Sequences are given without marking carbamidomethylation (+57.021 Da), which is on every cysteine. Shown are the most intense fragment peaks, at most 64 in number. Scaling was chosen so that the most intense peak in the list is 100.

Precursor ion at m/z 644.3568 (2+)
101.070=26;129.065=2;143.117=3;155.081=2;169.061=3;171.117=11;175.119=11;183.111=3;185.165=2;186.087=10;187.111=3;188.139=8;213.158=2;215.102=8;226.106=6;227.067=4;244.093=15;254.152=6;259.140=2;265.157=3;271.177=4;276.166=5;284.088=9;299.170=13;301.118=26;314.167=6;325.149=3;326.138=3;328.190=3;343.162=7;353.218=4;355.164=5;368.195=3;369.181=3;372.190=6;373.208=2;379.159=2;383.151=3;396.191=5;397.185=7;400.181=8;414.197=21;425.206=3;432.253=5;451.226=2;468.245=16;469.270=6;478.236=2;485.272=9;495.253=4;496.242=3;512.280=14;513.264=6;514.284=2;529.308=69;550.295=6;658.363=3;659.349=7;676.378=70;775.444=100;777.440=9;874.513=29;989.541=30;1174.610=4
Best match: LGQDVVFPGVTR
ID confidence: 99%
Elemental formula: C58H94N16O17 | Calculated mass: 1286.6983 Da | Matched intensity: 74% | Backbone bonds with an ion: 9 of 11 | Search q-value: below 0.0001 | Source protein: Phosphoglycerate kinase (pgk, Q04LZ5) | Neutral mass: 1286.699 Da | Stretches of unproven order: G2-Q3, G9-V10
Assignments: 175.119 -> y1 | 276.166 -> y2 | 432.253 -> y4 | 529.308 -> y5 | 676.378 -> y6 | 775.444 -> y7 | 874.513 -> y8 | 989.541 -> y9 | 1174.610 -> y11 | 299.170 -> b3 | 414.197 -> b4 | 513.264 -> b5 | 259.140 -> y2-NH3 | 512.280 -> y5-NH3 | 658.363 -> y6-H2O | 659.349 -> y6-NH3 | 550.295 -> y10-H2O++ | 396.191 -> b4-H2O | 495.253 -> b5-H2O | 496.242 -> b5-NH3 | 143.117 -> a2 | 271.177 -> a3 | 485.272 -> a5 | 155.081 -> int. PG | 186.087 -> int. GQ | 215.102 -> int. DV | 244.093 -> int. QD | 343.162 -> int. QDV | 400.181 -> int. GQDV | 101.070 -> Q immonium

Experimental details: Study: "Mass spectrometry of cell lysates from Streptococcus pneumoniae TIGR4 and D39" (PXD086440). Species in the dataset: Streptococcus pneumoniae TIGR4 and Streptococcus pneumoniae D39. The digestion used trypsin. These spectra were measured on Q Exactive HF.